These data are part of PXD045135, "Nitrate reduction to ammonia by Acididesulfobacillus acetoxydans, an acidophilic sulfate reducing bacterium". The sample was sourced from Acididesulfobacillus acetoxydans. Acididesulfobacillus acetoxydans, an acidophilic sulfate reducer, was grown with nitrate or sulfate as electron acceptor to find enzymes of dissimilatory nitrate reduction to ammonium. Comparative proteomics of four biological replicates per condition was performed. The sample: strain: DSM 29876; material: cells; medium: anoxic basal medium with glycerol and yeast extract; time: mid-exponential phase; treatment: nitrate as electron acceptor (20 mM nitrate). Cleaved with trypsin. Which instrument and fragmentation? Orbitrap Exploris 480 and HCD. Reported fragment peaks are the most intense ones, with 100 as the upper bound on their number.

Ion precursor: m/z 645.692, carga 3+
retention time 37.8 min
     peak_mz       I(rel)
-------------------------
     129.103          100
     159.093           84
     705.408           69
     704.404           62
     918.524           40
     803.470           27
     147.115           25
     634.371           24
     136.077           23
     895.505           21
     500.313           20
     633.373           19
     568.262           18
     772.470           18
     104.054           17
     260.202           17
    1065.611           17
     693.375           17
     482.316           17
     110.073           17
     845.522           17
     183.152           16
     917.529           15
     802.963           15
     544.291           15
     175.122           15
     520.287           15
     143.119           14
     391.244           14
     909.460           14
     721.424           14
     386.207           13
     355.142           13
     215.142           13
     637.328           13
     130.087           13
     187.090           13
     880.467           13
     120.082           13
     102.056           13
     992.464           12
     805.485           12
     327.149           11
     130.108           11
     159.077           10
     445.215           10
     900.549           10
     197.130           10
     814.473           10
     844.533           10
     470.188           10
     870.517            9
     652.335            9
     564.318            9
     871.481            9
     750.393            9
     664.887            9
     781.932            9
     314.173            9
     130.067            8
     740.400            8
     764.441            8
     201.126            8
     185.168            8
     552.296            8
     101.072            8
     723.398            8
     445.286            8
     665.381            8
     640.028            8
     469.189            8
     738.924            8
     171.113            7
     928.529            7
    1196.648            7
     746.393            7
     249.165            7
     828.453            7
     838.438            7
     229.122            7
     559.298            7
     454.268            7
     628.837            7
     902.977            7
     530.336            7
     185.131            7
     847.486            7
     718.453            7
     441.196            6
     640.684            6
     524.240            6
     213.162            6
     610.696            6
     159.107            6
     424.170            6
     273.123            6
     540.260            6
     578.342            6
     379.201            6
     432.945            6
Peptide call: SDKYLVDDVKEIVNAVK (prob. 90%)
Backbone bonds with an ion: 9 of 16
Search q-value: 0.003
From protein: Multiple sugar-binding periplasmic receptor ChvE (DEACI_0417, A0A8S0WW24)
Position in protein: 310-326
Observed mass: 1934.054 Da
Assigned peaks:
  102.056 E immonium
  129.103 y1-H2O+
  130.087 y1-NH3+
  130.108 y1-H2O+ iso1
  136.077 Y immonium
  147.115 y1+
  500.313 y9++
  530.336 y5+
  578.342 y15+++
  640.028 parent-NH3+++
  664.887 y12++
  721.424 y13++
  772.470 y7+
  802.963 y14++
  803.470 y14++ iso1
  900.549 y8+
Probably mixed in: EGWNVALEMLK, 2+, precursor 645.34. Ions: y2+ 260.202, y3+ 391.244, y4+ 520.287, y5+ 633.373, y8+ 917.529